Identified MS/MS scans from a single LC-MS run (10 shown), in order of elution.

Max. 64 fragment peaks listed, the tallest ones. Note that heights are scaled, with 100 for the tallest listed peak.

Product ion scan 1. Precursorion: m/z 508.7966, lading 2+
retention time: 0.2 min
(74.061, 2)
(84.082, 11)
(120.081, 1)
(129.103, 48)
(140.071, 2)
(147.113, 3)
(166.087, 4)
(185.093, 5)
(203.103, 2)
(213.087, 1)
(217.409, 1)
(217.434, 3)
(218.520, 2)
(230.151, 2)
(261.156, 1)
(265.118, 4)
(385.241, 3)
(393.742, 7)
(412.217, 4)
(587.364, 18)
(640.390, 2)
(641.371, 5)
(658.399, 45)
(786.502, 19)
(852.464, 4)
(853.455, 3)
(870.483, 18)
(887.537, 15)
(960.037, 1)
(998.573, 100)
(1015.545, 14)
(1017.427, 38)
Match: ETKAGRINK (confident, 99%)
PTMs: none
Elemental formula: C42H77N15O14
Monoisotopic mass: 1015.5774 Da
Order taken from the database: G5-I7
Fragment ions: 74.06: imm(T), 84.08: imm(K-NH3), 129.10: y_1-H2O, 147.11: y_1, 203.10: a_2, 213.09: b_2-H2O, 261.16: y_2, 385.24: y_7-NH3^2, 412.22: b_4-H2O, 587.36: y_5, 641.37: y_6-NH3, 658.40: y_6, 786.50: y_7, 852.46: b_8-H2O, 853.46: b_8-NH3, 870.48: b_8, 887.54: y_8

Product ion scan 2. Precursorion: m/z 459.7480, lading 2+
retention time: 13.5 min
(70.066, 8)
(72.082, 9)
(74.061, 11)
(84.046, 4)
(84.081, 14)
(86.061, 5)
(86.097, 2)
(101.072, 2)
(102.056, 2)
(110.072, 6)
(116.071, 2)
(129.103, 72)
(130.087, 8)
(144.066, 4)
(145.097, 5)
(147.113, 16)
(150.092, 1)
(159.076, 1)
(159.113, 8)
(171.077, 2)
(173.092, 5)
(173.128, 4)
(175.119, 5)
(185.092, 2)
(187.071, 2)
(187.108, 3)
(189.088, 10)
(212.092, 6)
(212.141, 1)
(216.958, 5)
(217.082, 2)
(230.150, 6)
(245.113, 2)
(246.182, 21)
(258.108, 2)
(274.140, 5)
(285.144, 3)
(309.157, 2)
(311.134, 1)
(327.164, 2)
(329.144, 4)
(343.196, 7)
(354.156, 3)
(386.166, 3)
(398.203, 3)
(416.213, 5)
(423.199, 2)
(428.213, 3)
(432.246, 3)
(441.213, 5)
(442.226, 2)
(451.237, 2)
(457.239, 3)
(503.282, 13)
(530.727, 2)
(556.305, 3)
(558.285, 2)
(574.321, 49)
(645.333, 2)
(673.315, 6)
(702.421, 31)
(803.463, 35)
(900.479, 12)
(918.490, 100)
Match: DTKAAGEVK (confident, 99%)
PTMs: none
Elemental formula: C38H67N11O15
Monoisotopic mass: 917.4818 Da
Order taken from the database: G6-E7
Fragment ions: 72.08: imm(V), 74.06: imm(T), 84.05: imm(E-H2O), 84.08: imm(K-NH3), 102.06: imm(E), 129.10: y_1-H2O, 130.09: y_1-NH3, 147.11: y_1, 189.09: a_2, 217.08: b_2, 246.18: y_2, 258.11: internal-AGE, 327.16: b_3-H2O, 329.14: internal-AAGE, 343.20: y_7-NH3^2, 398.20: b_4-H2O, 416.21: b_4, 432.25: y_4, 451.24: prec-NH3^2, 503.28: y_5, 556.31: y_6-H2O, 574.32: y_6, 673.32: b_7, 702.42: y_7, 803.46: y_8, 918.49: prec

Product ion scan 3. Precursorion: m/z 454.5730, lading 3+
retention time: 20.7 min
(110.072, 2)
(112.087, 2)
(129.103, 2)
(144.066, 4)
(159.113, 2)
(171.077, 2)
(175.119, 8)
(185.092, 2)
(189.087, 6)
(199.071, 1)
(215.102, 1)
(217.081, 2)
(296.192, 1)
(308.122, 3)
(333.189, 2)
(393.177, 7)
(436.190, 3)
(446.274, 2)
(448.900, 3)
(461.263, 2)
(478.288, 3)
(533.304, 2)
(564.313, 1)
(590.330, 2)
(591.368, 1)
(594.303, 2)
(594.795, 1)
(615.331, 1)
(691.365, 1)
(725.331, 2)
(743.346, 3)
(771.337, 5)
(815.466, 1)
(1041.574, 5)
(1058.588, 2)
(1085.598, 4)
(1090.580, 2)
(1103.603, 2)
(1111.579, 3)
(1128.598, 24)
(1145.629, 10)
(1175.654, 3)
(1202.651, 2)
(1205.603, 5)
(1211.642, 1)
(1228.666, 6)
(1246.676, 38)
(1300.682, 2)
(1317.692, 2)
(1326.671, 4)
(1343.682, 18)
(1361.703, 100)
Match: DTSSRSHIFRR (confident, 99%)
PTMs: none
Elemental formula: C56H92N22O18
Monoisotopic mass: 1360.6960 Da
Order taken from the database: S4-R5, S6-H7, F9-R10
Fragment ions: 110.07: imm(H), 112.09: imm(R-NH3), 175.12: y_1, 189.09: a_2, 199.07: b_2-H2O, 217.08: b_2, 296.19: y_4^2, 448.90: prec-NH3^3, 461.26: y_3-NH3, 478.29: y_3, 564.31: y_9-H2O^2, 591.37: y_4, 594.30: b_10^2, 615.33: y_10-NH3^2, 743.35: a_7, 771.34: b_7, 815.47: y_6, 1041.57: y_8-NH3, 1058.59: y_8, 1128.60: y_9-NH3, 1145.63: y_9, 1228.67: y_10-H2O, 1246.68: y_10, 1361.70: prec

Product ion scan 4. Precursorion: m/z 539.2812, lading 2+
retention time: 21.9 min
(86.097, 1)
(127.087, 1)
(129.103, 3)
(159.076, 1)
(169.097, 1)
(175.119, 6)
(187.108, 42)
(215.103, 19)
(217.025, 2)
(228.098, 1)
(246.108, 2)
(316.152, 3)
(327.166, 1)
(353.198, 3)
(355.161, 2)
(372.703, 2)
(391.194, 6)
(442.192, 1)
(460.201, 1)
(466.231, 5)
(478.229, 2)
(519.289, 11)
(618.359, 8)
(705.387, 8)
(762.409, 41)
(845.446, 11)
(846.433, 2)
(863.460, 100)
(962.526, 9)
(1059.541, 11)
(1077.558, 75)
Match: DVTGSVKSER (confident, 99%)
PTMs: none
Elemental formula: C43H76N14O18
Monoisotopic mass: 1076.5462 Da
Order taken from the database: S8-E9
Fragment ions: 159.08: internal-TG, 175.12: y_1, 187.11: a_2, 215.10: b_2, 228.10: internal-TGS-H2O, 246.11: internal-TGS, 316.15: b_3, 353.20: y_6^2, 355.16: b_4-H2O, 372.70: y_7-H2O^2, 391.19: y_3, 442.19: b_5-H2O, 460.20: b_5, 519.29: y_4, 618.36: y_5, 705.39: y_6, 762.41: y_7, 845.45: y_8-H2O, 846.43: y_8-NH3, 863.46: y_8, 962.53: y_9, 1077.56: prec

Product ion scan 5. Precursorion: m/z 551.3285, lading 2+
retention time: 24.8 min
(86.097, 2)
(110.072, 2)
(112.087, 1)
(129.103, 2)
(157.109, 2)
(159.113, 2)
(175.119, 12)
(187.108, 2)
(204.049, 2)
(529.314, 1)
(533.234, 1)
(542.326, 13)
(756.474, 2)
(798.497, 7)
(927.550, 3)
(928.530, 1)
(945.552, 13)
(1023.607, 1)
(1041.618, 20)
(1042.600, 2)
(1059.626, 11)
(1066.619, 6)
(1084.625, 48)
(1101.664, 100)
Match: STRLRLAER (probable, 90%)
PTMs: none
Elemental formula: C45H84N18O14
Monoisotopic mass: 1100.6414 Da
Order taken from the database: S1-A7
Fragment ions: 86.10: imm(L/I), 112.09: imm(R-NH3), 157.11: y_1-H2O, 175.12: y_1, 542.33: prec-H2O^2, 798.50: b_7, 927.55: b_8

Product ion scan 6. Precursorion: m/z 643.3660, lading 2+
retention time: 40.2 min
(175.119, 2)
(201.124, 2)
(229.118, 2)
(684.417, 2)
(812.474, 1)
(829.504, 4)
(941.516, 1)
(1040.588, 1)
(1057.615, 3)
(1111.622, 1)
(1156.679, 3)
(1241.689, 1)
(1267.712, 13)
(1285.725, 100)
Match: EVVEQGITRVR (probable, 90%)
PTMs: none
Elemental formula: C54H96N18O18
Monoisotopic mass: 1284.7150 Da
Order taken from the database: V3-E4, Q5-V10
Fragment ions: 175.12: y_1, 201.12: a_2, 229.12: b_2, 684.42: y_6-NH3, 812.47: y_7-NH3, 829.50: y_7, 941.52: y_8-NH3, 1040.59: y_9-NH3, 1057.62: y_9, 1111.62: b_10, 1156.68: y_10, 1285.73: prec

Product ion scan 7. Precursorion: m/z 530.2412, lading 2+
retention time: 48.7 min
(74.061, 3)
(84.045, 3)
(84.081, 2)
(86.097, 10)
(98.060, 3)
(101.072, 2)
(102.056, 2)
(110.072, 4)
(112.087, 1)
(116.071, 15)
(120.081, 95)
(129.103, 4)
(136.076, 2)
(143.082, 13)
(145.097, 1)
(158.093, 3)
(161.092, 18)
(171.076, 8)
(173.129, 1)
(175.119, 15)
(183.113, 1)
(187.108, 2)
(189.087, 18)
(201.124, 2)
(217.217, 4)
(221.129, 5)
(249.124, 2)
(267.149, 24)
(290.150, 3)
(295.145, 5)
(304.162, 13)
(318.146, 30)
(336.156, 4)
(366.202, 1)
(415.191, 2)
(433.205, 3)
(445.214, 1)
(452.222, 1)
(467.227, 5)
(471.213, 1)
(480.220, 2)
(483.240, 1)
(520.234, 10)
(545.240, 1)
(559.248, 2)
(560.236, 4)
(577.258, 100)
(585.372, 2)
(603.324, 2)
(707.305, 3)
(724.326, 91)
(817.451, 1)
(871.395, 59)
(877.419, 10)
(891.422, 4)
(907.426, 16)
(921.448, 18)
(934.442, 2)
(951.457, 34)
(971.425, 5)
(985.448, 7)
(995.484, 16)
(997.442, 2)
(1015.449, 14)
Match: STFFGSEER (confident, 99%)
PTMs: none
Elemental formula: C46H66N12O17
Monoisotopic mass: 1058.4669 Da
Order taken from the database: S1-T2
Fragment ions: 74.06: imm(T), 84.05: imm(E-H2O), 102.06: imm(E), 112.09: imm(R-NH3), 120.08: imm(F), 158.09: y_1-NH3, 161.09: a_2, 171.08: b_2-H2O, 175.12: y_1, 189.09: b_2, 221.13: internal-TF-CO, 249.12: internal-TF, 267.15: internal-FF-CO, 295.15: internal-FF, 304.16: y_2, 318.15: b_3-H2O, 336.16: b_3, 415.19: y_3-H2O, 433.21: y_3, 520.23: y_4, 559.25: y_5-H2O, 560.24: y_5-NH3, 577.26: y_5, 707.31: y_6-NH3, 724.33: y_6, 871.40: y_7

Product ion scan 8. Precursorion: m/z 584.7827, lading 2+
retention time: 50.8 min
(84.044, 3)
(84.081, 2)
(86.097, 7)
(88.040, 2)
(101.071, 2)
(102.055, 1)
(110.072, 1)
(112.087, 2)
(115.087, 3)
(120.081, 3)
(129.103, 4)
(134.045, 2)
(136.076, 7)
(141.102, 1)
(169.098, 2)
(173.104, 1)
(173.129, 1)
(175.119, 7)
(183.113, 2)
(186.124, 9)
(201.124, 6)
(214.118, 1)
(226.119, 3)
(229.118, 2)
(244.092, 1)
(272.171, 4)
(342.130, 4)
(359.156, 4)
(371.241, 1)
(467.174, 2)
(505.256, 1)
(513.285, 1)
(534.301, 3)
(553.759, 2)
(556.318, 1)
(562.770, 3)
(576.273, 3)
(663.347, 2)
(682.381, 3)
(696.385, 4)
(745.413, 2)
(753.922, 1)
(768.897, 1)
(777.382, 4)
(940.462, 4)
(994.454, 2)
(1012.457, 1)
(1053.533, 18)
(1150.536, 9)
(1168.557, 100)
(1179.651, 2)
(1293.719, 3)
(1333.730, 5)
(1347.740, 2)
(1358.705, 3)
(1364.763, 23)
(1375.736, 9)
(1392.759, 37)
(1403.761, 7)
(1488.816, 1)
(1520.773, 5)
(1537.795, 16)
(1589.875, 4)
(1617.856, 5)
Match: EVYNEYVPR (probable, 90%)
PTMs: none
Elemental formula: C53H77N13O17
Monoisotopic mass: 1167.5560 Da
Order taken from the database: E1-V2
Fragment ions: 84.04: imm(E-H2O), 102.06: a_1, 112.09: imm(R-NH3), 136.08: imm(Y), 175.12: y_1, 201.12: a_2, 229.12: b_2, 272.17: y_2, 371.24: y_3, 534.30: y_4, 576.27: prec-NH3^2, 663.35: y_5, 777.38: y_6, 940.46: y_7, 994.45: b_8

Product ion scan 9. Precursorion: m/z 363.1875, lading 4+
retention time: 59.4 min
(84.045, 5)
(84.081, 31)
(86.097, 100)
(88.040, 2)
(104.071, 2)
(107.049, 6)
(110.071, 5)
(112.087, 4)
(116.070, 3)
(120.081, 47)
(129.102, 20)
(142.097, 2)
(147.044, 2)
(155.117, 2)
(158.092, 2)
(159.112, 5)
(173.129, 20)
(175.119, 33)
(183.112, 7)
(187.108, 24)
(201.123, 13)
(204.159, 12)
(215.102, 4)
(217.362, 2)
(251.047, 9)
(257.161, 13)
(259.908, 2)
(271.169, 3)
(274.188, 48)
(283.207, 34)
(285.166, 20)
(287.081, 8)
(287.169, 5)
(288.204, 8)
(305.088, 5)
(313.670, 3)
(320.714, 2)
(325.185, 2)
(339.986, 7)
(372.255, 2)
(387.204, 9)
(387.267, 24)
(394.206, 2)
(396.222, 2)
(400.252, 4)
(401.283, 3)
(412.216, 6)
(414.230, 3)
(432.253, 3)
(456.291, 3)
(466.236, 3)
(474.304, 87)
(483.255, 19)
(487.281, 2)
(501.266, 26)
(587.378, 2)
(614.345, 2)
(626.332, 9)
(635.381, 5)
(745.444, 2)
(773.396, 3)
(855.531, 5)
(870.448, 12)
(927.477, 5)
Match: EVFFGPFGHKER (confident, 99%)
PTMs: none
Elemental formula: C69H96N18O17
Monoisotopic mass: 1448.7201 Da
Order taken from the database: E1-F4, K10-E11
Fragment ions: 84.05: imm(E-H2O), 84.08: imm(K-NH3), 110.07: imm(H), 112.09: imm(R-NH3), 120.08: imm(F), 158.09: y_1-NH3, 175.12: y_1, 201.12: a_2, 285.17: y_4^2, 313.67: y_5^2, 387.20: y_6^2, 432.25: y_3, 626.33: y_5, 773.40: y_6, 870.45: y_7, 927.48: y_8
Apparently also in the isolation window: DVKSALSIVR (3+), giving 215.10: b_2, 274.19: y_2, 387.27: y_3, 474.30: y_4, 501.27: b_5, 614.35: b_6

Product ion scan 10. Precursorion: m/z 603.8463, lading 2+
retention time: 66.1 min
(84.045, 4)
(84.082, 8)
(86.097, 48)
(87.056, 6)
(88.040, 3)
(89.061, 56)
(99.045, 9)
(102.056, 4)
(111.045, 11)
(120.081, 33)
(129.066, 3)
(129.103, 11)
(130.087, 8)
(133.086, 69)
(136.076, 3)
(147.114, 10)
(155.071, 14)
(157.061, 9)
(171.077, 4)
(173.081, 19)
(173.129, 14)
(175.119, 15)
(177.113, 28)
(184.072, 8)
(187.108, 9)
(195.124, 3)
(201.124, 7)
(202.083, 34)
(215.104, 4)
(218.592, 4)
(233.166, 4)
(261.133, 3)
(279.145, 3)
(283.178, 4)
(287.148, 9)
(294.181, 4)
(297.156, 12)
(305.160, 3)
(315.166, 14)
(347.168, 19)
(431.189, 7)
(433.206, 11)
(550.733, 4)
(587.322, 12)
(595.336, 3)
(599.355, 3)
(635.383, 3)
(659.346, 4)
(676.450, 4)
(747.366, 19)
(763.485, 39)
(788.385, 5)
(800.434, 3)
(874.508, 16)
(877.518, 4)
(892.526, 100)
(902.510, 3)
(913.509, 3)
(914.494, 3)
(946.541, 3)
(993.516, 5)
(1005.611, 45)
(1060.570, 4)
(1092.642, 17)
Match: NSIESLRLFK (confident, 99%)
PTMs: none
Elemental formula: C54H91N15O16
Monoisotopic mass: 1205.6768 Da
Order taken from the database: L6-R7
Fragment ions: 84.05: imm(E-H2O), 84.08: imm(K-NH3), 86.10: imm(L/I), 87.06: a_1, 102.06: imm(E), 120.08: imm(F), 129.10: y_1-H2O, 130.09: y_1-NH3, 147.11: y_1, 173.13: internal-SI-CO, 184.07: b_2-H2O, 201.12: internal-SI, 202.08: b_2, 294.18: y_2, 297.16: b_3-H2O, 315.17: b_3, 595.34: prec-NH3^2, 676.45: y_5, 763.49: y_6, 800.43: b_7, 874.51: y_7-H2O, 892.53: y_7, 913.51: b_8, 1005.61: y_8, 1060.57: b_9, 1092.64: y_9

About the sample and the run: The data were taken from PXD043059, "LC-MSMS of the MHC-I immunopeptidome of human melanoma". Species: Homo sapiens. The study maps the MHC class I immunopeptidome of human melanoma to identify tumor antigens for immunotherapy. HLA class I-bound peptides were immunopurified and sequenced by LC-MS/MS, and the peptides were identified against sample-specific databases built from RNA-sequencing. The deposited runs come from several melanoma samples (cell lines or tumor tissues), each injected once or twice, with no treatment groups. The sample: extract: MHC class I immunoprecipitated peptides. The peptides were not produced by a protease digestion step. Data acquired on orbitrap.